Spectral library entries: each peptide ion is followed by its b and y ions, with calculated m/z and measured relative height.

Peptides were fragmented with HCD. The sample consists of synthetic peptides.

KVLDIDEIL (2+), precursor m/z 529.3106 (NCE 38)
m/z:132.102, h:100, ion:y1
m/z:228.171, h:5, ion:b2
m/z:245.186, h:19, ion:y2
m/z:341.255, h:18, ion:b3
m/z:456.282, h:35, ion:b4
m/z:569.366, h:35, ion:b5
m/z:684.393, h:52, ion:b6
m/z:813.435, h:65, ion:b7
m/z:926.519, h:7, ion:b8

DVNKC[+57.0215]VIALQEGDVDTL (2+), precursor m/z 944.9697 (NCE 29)
m/z:132.102, h:9, ion:y1
m/z:215.103, h:28, ion:b2
m/z:233.150, h:53, ion:y2
m/z:329.146, h:18, ion:b3
m/z:348.177, h:14, ion:y3
m/z:447.245, h:6, ion:y4
m/z:450.734, h:9, ion:b8^2
m/z:457.241, h:22, ion:b4
m/z:507.276, h:7, ion:b9^2
m/z:571.305, h:4, ion:b10^2
m/z:617.271, h:34, ion:b5
m/z:619.293, h:7, ion:y6
m/z:635.827, h:4, ion:b11^2
m/z:716.340, h:70, ion:b6
m/z:721.851, h:4, ion:b13^2
m/z:748.336, h:20, ion:y7
m/z:829.424, h:100, ion:b7
m/z:876.395, h:35, ion:y8
m/z:879.422, h:4, ion:b16^2
m/z:900.461, h:68, ion:b8
m/z:989.479, h:14, ion:y9
m/z:1013.545, h:62, ion:b9
m/z:1060.516, h:9, ion:y10
m/z:1141.603, h:17, ion:b10
m/z:1270.646, h:9, ion:b11
m/z:1442.694, h:10, ion:b13

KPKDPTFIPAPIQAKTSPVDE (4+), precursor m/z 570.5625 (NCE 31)
m/z:148.060, h:65, ion:y1
m/z:226.155, h:4, ion:b2
m/z:263.087, h:100, ion:y2
m/z:334.192, h:2, ion:b6^2
m/z:407.727, h:20, ion:b7^2
m/z:459.209, h:7, ion:y4
m/z:464.269, h:46, ion:b8^2
m/z:469.277, h:5, ion:b4
m/z:512.795, h:17, ion:b9^2
m/z:546.241, h:1, ion:y5
m/z:548.313, h:77, ion:b10^2
m/z:566.330, h:2, ion:b5
m/z:592.812, h:6, ion:y11^2
m/z:596.840, h:10, ion:b11^2
m/z:607.680, h:2, ion:b17^3
m/z:628.330, h:4, ion:y12^2
m/z:653.382, h:5, ion:b12^2
m/z:667.377, h:4, ion:b6
m/z:676.856, h:4, ion:y13^2
m/z:717.411, h:3, ion:b13^2
m/z:752.930, h:2, ion:b14^2
m/z:775.383, h:3, ion:y7
m/z:814.446, h:22, ion:b7
m/z:846.420, h:6, ion:y8
m/z:911.017, h:5, ion:b17^2
m/z:927.530, h:37, ion:b8
m/z:974.479, h:5, ion:y9
m/z:1095.620, h:11, ion:b10
m/z:1184.616, h:1, ion:y11

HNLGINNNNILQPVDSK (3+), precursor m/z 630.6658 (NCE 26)
m/z:147.113, h:1, ion:y1
m/z:234.145, h:12, ion:y2
m/z:252.109, h:7, ion:b2
m/z:273.150, h:5, ion:y5^2
m/z:349.172, h:11, ion:y3
m/z:365.193, h:5, ion:b3
m/z:382.196, h:4, ion:b7^2
m/z:393.721, h:4, ion:y7^2
m/z:422.215, h:9, ion:b4
m/z:439.217, h:12, ion:b8^2
m/z:448.240, h:2, ion:y4
m/z:496.239, h:52, ion:b9^2
m/z:535.299, h:27, ion:b5
m/z:545.293, h:90, ion:y5
m/z:552.781, h:46, ion:b10^2
m/z:609.323, h:3, ion:b11^2
m/z:649.342, h:13, ion:b6
m/z:673.352, h:23, ion:y6
m/z:763.385, h:10, ion:b7
m/z:786.436, h:100, ion:y7
m/z:877.427, h:11, ion:b8
m/z:899.520, h:18, ion:y8
m/z:991.470, h:37, ion:b9
m/z:1013.563, h:9, ion:y9
m/z:1104.554, h:12, ion:b10
m/z:1127.605, h:2, ion:y10
m/z:1217.639, h:4, ion:b11
m/z:1345.697, h:2, ion:b12

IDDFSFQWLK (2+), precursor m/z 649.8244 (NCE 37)
m/z:147.113, h:52, ion:y1
m/z:229.118, h:74, ion:b2
m/z:260.197, h:40, ion:y2
m/z:344.145, h:78, ion:b3
m/z:446.276, h:100, ion:y3
m/z:574.335, h:29, ion:y4
m/z:578.246, h:2, ion:b5
m/z:721.403, h:31, ion:y5
m/z:808.435, h:53, ion:y6
m/z:955.504, h:22, ion:y7
m/z:1039.452, h:3, ion:b8
m/z:1070.531, h:24, ion:y8
m/z:1185.557, h:28, ion:y9

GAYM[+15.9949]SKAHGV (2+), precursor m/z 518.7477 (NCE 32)
m/z:118.086, h:3, ion:y1
m/z:129.066, h:15, ion:b2
m/z:175.108, h:18, ion:y2
m/z:292.129, h:44, ion:b3
m/z:312.167, h:38, ion:y3
m/z:363.168, h:3, ion:b7^2
m/z:373.187, h:36, ion:y7^2
m/z:383.204, h:18, ion:y4
m/z:431.697, h:24, ion:b8^2
m/z:439.165, h:11, ion:b4
m/z:454.718, h:100, ion:y8^2
m/z:460.208, h:14, ion:b9^2
m/z:490.237, h:26, ion:y9^2
m/z:511.299, h:16, ion:y5
m/z:526.197, h:2, ion:b5
m/z:598.331, h:84, ion:y6
m/z:725.329, h:11, ion:b7
m/z:745.366, h:60, ion:y7
m/z:862.388, h:8, ion:b8
m/z:908.429, h:24, ion:y8